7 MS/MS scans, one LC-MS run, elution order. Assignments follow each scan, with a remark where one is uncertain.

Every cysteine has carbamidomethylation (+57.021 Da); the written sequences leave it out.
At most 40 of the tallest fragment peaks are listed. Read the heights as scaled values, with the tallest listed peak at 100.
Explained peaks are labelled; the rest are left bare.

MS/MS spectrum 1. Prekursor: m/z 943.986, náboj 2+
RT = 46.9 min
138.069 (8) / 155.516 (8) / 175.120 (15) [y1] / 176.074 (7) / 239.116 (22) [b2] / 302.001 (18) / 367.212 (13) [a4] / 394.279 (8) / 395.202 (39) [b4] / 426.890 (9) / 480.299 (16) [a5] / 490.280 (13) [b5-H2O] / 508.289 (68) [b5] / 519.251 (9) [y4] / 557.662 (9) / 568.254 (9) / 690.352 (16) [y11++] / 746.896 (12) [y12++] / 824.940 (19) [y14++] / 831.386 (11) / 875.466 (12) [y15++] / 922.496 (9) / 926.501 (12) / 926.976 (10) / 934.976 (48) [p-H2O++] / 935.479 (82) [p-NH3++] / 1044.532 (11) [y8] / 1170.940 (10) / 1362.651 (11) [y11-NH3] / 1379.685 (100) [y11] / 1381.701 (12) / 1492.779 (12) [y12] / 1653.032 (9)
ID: HTGVIPTHHQFITNER
Probability: 90%
Runners-up: n/a
Modified residues: none
Source protein: Sorbin and SH3 domain-containing protein 1 (SORBS1, Q9BX66)

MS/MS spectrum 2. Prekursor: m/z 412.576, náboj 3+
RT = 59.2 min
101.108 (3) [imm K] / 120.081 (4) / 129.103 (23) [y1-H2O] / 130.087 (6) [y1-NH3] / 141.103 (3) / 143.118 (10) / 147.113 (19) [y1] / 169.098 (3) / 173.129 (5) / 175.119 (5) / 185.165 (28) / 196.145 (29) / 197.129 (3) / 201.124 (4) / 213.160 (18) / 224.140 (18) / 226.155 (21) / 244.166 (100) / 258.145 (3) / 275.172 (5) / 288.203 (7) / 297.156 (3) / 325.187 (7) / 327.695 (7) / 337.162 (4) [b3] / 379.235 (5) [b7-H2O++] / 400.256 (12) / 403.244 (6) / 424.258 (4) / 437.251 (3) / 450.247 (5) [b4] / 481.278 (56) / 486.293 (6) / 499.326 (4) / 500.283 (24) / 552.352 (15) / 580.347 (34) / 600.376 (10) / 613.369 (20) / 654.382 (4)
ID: AHQILVLQEGK
Probability: 70%
Runners-up: n/a

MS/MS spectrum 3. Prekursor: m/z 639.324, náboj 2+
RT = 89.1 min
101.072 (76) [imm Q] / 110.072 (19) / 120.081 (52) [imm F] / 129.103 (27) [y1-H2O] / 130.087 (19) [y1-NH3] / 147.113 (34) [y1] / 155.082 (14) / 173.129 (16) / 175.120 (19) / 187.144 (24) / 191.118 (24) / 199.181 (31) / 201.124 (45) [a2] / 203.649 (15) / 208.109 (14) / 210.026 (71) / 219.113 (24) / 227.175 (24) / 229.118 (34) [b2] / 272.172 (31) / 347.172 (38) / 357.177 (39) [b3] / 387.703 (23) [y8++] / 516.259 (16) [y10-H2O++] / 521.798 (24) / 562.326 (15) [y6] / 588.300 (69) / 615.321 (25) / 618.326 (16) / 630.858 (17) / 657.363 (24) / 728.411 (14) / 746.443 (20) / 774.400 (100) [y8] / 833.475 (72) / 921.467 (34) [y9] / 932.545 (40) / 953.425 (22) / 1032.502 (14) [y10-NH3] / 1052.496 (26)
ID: VEQFPDASGSLK
Probability: 90%
Runners-up: n/a
Modified residues: none
Source protein: Alpha-protein kinase 3 (ALPK3, Q96L96)
Probable co-eluting peptide: FAQVSSSNVVLK (2+), giving 219.11 [b2]; 347.17 [b3]; 746.44 [y7]; 833.48 [y8]; 932.55 [y9]

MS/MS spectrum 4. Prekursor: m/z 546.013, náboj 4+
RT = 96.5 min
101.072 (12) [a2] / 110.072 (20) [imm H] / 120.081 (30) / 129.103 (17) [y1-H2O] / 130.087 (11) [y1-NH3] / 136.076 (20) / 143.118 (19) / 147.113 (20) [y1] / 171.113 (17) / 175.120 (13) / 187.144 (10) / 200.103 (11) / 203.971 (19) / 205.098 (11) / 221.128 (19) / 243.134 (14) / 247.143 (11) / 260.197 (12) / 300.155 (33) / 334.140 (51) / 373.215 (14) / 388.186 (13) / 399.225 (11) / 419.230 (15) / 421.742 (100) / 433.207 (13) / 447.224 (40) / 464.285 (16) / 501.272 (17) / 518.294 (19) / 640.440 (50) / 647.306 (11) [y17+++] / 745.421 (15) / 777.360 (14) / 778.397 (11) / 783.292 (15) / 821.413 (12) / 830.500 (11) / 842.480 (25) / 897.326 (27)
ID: AGLTNWHAGNIEVGHGM(+15.99)ICK
Probability: 60%
Runners-up: n/a

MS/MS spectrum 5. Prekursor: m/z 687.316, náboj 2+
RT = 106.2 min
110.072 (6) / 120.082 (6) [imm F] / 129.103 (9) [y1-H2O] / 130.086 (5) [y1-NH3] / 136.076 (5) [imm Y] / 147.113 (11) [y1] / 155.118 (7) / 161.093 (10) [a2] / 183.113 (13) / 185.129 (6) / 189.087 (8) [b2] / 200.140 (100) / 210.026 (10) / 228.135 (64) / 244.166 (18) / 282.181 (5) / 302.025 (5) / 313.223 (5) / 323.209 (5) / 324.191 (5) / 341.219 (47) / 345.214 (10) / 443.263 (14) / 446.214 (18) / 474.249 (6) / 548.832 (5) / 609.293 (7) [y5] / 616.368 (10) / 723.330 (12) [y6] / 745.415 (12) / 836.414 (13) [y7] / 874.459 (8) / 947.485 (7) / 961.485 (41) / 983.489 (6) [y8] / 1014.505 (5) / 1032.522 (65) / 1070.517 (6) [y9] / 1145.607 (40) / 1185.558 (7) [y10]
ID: TSDSFLNYPSDK
Probability: 90%
Runners-up: n/a
Modified residues: none
Source protein: Coiled-coil domain-containing protein 141 (CCDC141, Q6ZP82)

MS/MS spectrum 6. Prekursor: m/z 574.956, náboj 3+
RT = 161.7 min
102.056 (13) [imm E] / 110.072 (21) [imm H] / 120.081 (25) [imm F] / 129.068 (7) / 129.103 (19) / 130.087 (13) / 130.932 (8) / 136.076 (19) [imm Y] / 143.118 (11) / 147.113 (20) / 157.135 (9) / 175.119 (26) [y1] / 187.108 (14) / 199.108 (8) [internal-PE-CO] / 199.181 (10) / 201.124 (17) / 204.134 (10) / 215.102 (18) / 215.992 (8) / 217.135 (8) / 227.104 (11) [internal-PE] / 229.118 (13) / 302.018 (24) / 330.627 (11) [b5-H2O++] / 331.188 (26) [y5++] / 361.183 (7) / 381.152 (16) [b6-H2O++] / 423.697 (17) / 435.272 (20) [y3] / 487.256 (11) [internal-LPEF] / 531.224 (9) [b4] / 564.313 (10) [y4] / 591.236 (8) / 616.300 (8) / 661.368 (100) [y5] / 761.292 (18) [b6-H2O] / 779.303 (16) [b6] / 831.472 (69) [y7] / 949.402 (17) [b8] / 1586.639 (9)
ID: HEYTM(+15.99)TLGLPEFIR
Probability: 99%
Runners-up: n/a
Modified residues: oxidation on M5
Source protein: Nebulin-related-anchoring protein (NRAP, Q86VF7)

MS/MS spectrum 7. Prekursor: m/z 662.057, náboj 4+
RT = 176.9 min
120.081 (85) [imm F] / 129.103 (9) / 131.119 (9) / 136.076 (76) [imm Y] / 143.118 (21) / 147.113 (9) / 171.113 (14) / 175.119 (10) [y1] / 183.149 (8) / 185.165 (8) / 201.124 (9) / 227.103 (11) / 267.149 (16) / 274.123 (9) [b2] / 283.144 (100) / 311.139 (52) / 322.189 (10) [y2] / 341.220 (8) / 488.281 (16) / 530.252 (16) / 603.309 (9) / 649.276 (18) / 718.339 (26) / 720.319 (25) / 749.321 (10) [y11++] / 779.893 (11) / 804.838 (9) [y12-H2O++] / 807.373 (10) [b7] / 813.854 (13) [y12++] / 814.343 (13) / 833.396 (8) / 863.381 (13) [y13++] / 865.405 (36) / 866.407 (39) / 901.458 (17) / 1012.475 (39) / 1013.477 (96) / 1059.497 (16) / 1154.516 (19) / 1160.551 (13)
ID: LCPTTSFLVENLDEHQM(+15.99)YEFR
Probability: 90%
Runners-up: n/a
Modified residues: oxidation on M17
Source protein: Titin (TTN, Q8WZ42)

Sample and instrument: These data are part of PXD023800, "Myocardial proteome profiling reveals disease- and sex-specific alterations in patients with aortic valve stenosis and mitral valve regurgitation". The sample derives from Homo sapiens. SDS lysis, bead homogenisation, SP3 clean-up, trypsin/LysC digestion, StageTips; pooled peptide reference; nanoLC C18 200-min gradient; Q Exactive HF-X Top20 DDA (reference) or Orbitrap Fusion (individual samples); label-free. Sample conditions: run type: pooled QC; method: Q Exactive HF-X, label-free data-dependent acquisition, unfractionated. The proteins underwent trypsin digestion. Method used for fragmentation: HCD.